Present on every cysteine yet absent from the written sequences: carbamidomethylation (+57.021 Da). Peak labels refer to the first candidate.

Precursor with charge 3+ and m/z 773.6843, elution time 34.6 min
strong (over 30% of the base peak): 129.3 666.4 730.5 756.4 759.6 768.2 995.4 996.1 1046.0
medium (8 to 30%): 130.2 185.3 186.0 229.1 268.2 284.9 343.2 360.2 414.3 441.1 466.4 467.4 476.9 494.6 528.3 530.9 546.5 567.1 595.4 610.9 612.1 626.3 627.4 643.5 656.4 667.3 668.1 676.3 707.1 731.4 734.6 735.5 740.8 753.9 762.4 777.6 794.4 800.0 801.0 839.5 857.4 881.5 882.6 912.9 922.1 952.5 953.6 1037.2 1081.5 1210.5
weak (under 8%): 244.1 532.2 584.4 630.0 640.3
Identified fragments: y_3 = 466.4; y_4 = 595.4; y_5 = 666.4; y_6 = 794.4; y_7 = 881.5; y_8 = 952.5; y_8(2+) = 476.9; y_9 = 1081.5; y_10 = 1210.5; y_11(2+) = 656.4; y_12(2+) = 707.1; y_13(2+) = 735.5; y_14(2+) = 800.0; y_15(2+) = 857.4; y_16(2+) = 922.1; y_17(2+) = 995.4; y_18(2+) = 1046.0; b_2 = 229.1; y_9-H2O(2+) = 532.2; y_16-H2O(2+) = 912.9; b_11-H2O(2+) = 610.9; y_5 M+1 = 667.3; y_7 M+1 = 882.6; y_8 M+1 = 953.6
Sequence: GK[Carbamyl]TFEDEGTTEEASQAEYRK
Probability correct: 65%
Close rivals: [Carbamyl]-GKTFEDEGTTEEASQAEYRK (prob. 15%)
These differ only in where the modification sits.
From protein: Trigger factor (tig, A9W5F4); Residues: 336-355; Species: Methylorubrum extorquens

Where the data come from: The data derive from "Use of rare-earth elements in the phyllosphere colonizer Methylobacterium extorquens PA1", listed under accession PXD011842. The sample under study is from Methylorubrum extorquens PA1. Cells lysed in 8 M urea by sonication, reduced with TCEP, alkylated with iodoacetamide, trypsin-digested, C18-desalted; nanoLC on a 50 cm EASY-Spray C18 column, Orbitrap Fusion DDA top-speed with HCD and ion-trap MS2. Sample details: strain: PA1; material: bacterial cells. Digest: trypsin. Fragmentation: HCD; instrument: Orbitrap Fusion. Low-resolution MS/MS; allow 0.5 m/z on fragment masses.